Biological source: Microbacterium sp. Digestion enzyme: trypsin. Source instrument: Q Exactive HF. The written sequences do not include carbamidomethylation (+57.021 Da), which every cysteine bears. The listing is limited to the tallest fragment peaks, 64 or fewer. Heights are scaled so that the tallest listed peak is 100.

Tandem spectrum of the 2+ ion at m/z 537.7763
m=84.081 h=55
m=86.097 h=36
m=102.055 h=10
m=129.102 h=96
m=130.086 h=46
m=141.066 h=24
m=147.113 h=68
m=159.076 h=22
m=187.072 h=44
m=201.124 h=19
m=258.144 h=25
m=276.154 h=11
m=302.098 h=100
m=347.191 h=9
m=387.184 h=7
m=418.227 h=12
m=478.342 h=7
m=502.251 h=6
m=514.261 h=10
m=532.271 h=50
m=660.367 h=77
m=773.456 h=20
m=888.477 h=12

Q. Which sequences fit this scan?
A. ADDIKNAAEK [99%]

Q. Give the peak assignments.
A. 84.081 -> K-NH3 immonium, 86.097 -> L/I immonium, 102.055 -> E immonium, 129.102 -> y1-H2O, 130.086 -> y1-NH3, 147.113 -> y1, 159.076 -> a2, 187.072 -> b2, 258.144 -> y2-H2O, 276.154 -> y2, 302.098 -> b3, 347.191 -> y3, 418.227 -> y4, 502.251 -> y9^2+, 514.261 -> y5-H2O, 532.271 -> y5, 660.367 -> y6, 773.456 -> y7, 888.477 -> y8

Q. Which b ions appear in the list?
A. b2 and b3.

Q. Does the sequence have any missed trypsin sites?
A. Cleavage did not occur after K5; the total is 1.

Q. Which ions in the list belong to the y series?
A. y1, y2, y3, y4, y5, y6, y7, y8 and y9.

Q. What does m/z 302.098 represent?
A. m/z 302.098: b3, the first 3 residues (ADD), charge 1+.